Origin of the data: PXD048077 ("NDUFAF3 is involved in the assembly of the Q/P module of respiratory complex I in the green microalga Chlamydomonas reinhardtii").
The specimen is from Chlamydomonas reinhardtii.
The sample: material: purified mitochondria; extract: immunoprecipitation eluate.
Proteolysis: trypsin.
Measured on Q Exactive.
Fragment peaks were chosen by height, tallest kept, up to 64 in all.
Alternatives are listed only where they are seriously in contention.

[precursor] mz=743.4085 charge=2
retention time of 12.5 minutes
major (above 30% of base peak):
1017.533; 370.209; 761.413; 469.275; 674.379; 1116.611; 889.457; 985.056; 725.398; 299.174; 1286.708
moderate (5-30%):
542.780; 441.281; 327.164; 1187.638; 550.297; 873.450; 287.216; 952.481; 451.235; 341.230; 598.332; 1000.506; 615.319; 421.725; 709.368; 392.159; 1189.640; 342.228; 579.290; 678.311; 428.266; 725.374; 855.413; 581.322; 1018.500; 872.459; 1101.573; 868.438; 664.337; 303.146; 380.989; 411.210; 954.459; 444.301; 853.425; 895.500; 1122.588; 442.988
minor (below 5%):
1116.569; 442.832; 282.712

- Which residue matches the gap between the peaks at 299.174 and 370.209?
  Subtraction gives 71.035, which matches the residue mass of alanine (A) (71.037).

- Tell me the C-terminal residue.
  K, lysine.

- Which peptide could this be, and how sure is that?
  - AQVAVQQSTQQAVK (0.99)

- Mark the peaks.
  * 299.174 = b(3)
* 370.209 = b(4)
* 441.281 = a(5)
* 469.275 = b(5)
* 550.297 = y(10)-NH3^2
* 674.379 = y(6)
* 725.398 = b(7)
* 761.413 = y(7)
* 872.459 = y(8)-NH3
* 889.457 = y(8)
* 1000.506 = y(9)-NH3
* 1017.533 = y(9)
* 1116.611 = y(10)
* 1187.638 = y(11)
* 1286.708 = y(12)